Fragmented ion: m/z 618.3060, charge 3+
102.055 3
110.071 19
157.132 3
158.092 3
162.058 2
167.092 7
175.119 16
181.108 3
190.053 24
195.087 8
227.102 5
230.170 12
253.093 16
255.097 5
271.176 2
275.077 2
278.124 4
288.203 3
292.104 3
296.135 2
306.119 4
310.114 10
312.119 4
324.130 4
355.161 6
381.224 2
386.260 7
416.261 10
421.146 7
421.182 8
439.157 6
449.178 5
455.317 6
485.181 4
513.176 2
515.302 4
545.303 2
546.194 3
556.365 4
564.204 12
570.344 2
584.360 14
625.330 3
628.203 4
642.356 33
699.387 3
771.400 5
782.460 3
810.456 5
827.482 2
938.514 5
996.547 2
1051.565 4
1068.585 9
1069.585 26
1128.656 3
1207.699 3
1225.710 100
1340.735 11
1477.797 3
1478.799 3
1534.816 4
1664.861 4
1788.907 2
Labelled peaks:
- 175.119: y1
- 288.203: y2
- 416.261: y3
- 545.303: y4
- 642.356: y5
- 771.400: y6
- 1128.656: y7
- 1225.710: y8
- 1340.735: y9
- 1477.797: y10
- 1534.816: y11
- 190.053: b1
- 513.176: b4
- 628.203: b5
- 158.092: y1-NH3
- 271.176: y2-NH3
- 625.330: y5-NH3
- 1207.699: y8-H2O
- 255.097: b2-CH4SO
- 312.119: b3-CH4SO
- 449.178: b4-CH4SO
- 564.204: b5-CH4SO
- 162.058: a1
- 485.181: a4
- 167.092: GH-CO internal
- 195.087: GH internal
- 227.102: EP internal
- 253.093: HD internal
- 306.119: EGH-H2O internal
- 310.114: GHD internal
- 324.130: EGH internal
- 355.161: PEQ internal
- 439.157: EGHD internal
- 455.317: PK[TMT6plex] internal
- 570.344: DPK[TMT6plex] internal
- 584.360: PK[TMT6plex]E internal
- 699.387: DPK[TMT6plex]E internal
- 810.456: PK[TMT6plex]EPE internal
- 938.514: PK[TMT6plex]EPEQ internal
- 102.055: E immonium
- 110.071: H immonium
- 230.170: intact tag
- 1478.799: y10+i
First choice: [Acetyl]-M[Oxidation]EGHDPK[TMT6plex]EPEQLR
Posterior probability: 99%
Chemical formula: C75[13C]4H126N21[15N]O27S
Monoisotopic mass: 1851.8988 Da
Bonds covered: 12 of 12
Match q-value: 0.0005
Order not fixed by the main ion series: none

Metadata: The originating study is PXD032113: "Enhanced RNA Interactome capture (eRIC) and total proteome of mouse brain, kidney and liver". Organism(s): Mus musculus. Recorded for this sample: strain: C57BL/6J; genotype: wild type. Enzymatic digestion was performed using trypsin. Tandem mass spectra were obtained on Orbitrap Fusion Lumos.